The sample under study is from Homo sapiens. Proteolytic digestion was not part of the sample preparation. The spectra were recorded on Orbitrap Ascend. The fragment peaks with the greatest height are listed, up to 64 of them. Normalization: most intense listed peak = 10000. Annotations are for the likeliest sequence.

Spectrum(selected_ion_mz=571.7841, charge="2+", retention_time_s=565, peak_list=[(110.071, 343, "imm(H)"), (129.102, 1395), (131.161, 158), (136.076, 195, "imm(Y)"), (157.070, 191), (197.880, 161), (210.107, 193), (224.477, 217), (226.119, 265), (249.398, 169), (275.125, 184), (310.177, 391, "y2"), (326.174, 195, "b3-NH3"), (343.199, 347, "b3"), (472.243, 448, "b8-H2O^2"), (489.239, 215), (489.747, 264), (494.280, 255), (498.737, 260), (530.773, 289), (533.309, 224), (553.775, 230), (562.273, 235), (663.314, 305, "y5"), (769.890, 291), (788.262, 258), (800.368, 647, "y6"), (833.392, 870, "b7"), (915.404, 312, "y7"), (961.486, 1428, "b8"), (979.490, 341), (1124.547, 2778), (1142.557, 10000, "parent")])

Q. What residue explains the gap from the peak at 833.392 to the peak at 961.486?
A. A difference of 128.094 is observed; it matches lysine (K), residue mass 128.095.

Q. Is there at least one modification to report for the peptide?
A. Nope.

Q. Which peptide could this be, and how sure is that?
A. KVDHHTDKY
Chance of being right: 0.98
Other possibilities: nothing close

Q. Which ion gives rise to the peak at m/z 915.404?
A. mz=915.404; ion=y7; description=the last 7 residues (DHHTDKY), charge 1+